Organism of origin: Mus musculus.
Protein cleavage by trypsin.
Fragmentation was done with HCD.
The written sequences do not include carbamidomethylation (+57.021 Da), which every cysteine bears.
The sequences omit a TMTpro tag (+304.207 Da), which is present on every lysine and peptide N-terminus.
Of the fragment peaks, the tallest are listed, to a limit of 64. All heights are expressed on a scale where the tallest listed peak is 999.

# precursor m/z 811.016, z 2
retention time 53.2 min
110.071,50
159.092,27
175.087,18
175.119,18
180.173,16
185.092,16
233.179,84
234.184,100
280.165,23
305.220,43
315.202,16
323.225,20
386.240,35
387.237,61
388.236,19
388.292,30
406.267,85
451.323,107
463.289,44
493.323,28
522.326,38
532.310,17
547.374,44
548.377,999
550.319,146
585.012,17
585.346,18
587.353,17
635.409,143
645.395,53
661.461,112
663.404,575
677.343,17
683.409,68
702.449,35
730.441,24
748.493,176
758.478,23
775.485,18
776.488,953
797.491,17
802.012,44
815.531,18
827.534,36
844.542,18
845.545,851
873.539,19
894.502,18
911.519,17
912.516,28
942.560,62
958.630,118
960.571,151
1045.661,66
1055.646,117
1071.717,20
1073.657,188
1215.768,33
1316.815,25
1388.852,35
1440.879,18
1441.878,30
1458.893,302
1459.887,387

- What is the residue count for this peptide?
  Residues: 10.

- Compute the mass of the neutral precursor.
  It is 1620.017 Da, since (m/z − 1.00728) × 2 gives that value.

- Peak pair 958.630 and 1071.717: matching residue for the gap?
  Gap: 113.087 | Match: leucine or isoleucine (L/I) | Residue mass: 113.084

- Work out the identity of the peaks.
  internal PS (185.092) | b1 (406.267) | y1 (451.323) | b2 (463.289) | a3 (522.326) | b3-H2O (532.310) | y2 (548.377) | b3 (550.319) | a4 (635.409) | b4-H2O (645.395) | y3 (661.461) | b4 (663.404) | y4 (748.493) | b5-H2O (758.478) | b5 (776.488) | precursor-H2O(2+) (802.012) | y5-H2O (827.534) | y5 (845.545) | b6 (873.539) | b7-H2O (942.560) | y6 (958.630) | b7 (960.571) | a8 (1045.661) | b8-H2O (1055.646) | y7 (1071.717) | b8 (1073.657) | y9 (1215.768)

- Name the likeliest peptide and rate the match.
  TGSLLPSLPK
Match confidence: 99%
Not ruled out: nothing close

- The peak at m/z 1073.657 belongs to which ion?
  The peak at m/z 1073.657 is b8: the first 8 residues (TGSLLPSL), charge 1+.

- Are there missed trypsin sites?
  It has none.

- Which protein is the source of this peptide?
  Low-density lipoprotein receptor-related protein 2 (Lrp2, A2ARV4), residues 4452 to 4461.

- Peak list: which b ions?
  b1, b2, b3, b4, b5, b6, b7 and b8.